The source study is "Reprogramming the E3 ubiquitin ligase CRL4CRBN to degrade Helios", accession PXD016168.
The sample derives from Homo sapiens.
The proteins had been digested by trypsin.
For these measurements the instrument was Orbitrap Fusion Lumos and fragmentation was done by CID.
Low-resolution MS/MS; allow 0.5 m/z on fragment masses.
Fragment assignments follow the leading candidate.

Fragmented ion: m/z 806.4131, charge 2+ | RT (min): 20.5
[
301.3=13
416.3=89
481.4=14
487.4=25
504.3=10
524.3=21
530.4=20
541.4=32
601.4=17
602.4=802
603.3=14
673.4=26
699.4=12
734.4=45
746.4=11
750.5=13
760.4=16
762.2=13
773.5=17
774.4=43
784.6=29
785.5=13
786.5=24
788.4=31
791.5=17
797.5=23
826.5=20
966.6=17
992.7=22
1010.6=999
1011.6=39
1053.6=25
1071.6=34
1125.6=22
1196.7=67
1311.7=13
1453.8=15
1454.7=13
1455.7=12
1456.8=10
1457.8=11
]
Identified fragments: y(5) 541.4 | y(8) +PTS 826.5 | y(10) +PS 1010.6 | y(11) +D 1125.6 | y(12) +A 1196.7 | b(1) +[TMT6plex]-A 301.3 | b(2) +D 416.3 | b(3) +A 487.4 | b(4) +D 602.4 | b(5) +P 699.4 | b(6) +S 786.5 | b(9) +PTS 1071.6 | y(5)-NH3 524.3 | y(10)-H2O 992.7 | b(8)-H2O 966.6 | b(9)-H2O 1053.6 | prec-H2O(2+) 797.5 | b(4)+i 603.3 | y(10)+i 1011.6
Likeliest peptide: [TMT6plex]-ADADPSPTSPPTAR
Est. probability: 99%
Lower-ranked matches: none
Modified residues: a TMT 6/10/11-plex tag on the N-terminus
Calculated monoisotopic mass: 1610.8103 Da
Precursor mass error: +0.8 ppm
Explained intensity: 85%
Bonds covered: 7 of 13
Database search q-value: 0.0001
Protein: Uridine-cytidine kinase-like 1 (UCKL1, Q9NWZ5)
Protein positions: 8-21
Species: Homo sapiens
Observed mass: 1610.812 Da
Residues the ladder does not order: P7-S9, P10-R14